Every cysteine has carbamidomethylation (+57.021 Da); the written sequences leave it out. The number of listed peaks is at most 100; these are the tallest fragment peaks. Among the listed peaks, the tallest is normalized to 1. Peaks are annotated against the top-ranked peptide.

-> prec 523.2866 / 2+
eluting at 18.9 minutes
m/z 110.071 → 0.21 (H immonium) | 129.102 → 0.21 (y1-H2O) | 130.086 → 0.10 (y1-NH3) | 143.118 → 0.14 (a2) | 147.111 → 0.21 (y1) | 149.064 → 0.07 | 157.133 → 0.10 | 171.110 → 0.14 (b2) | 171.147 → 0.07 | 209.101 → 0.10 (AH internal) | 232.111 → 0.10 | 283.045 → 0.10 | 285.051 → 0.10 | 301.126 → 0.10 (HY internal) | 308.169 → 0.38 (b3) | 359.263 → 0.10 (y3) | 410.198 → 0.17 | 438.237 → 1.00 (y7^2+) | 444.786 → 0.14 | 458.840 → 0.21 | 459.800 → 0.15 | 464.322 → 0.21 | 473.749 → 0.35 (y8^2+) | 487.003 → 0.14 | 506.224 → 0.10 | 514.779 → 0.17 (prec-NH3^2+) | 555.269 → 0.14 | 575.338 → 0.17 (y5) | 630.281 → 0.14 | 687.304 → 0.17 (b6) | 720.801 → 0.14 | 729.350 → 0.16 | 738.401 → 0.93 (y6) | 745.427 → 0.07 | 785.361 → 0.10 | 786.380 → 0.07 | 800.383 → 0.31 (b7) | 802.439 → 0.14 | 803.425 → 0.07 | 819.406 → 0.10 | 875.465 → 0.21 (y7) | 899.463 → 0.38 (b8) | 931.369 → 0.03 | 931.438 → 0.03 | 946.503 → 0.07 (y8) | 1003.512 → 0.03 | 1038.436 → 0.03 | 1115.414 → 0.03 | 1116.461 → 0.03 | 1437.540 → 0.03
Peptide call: VAHYSEIVK
Estimated probability: 99%
Modifications: none
Calculated monoisotopic mass: 1044.5604 Da
Explained intensity: 64%
Neutral mass: 1044.559 Da

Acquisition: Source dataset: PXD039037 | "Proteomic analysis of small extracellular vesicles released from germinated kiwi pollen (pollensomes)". Sample species: Actinidia chinensis. The sample: material: extracellular vesicles from pollen; treatment: germinated pollen; medium: germination medium (10% sucrose, boric acid, calcium nitrate). Protein digestion was performed with trypsin. The data come from TripleTOF 6600.